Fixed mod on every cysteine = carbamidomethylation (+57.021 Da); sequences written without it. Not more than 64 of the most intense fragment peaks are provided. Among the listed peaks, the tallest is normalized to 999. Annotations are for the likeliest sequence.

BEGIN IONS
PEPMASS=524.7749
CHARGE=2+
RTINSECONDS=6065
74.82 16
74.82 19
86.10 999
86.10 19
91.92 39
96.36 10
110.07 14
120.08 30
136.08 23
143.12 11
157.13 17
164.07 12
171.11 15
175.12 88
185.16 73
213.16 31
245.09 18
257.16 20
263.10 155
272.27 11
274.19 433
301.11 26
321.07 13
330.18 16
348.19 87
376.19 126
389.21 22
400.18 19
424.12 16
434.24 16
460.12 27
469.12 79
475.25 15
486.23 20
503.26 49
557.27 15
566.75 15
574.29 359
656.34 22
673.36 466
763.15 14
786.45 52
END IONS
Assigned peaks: 86.10: imm L/I; 673.36: y6; 274.19: y2; 574.29: y5; 263.10: b2; 376.19: b3; 175.12: y1; 348.19: a3; 185.16: internal IV-CO; 786.45: y7; 503.26: y4; 213.16: internal IV; 301.11: internal AND; 136.08: imm Y; 656.34: y6-NH3; 389.21: y3; 257.16: y2-NH3; 486.23: y4-NH3; 400.18: internal VAND; 245.09: b2-H2O; 557.27: y5-NH3; 171.11: internal VA; 475.25: b4; 164.07: a1
ID: [+27.9949]-YAIVANDVR 85%
Formula: C46H73N13O15
Precursor mass error: +0.3 ppm
Explained intensity: 89%

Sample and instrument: Digestion: trypsin. Recorded with HCD fragmentation (instrument: Q Exactive).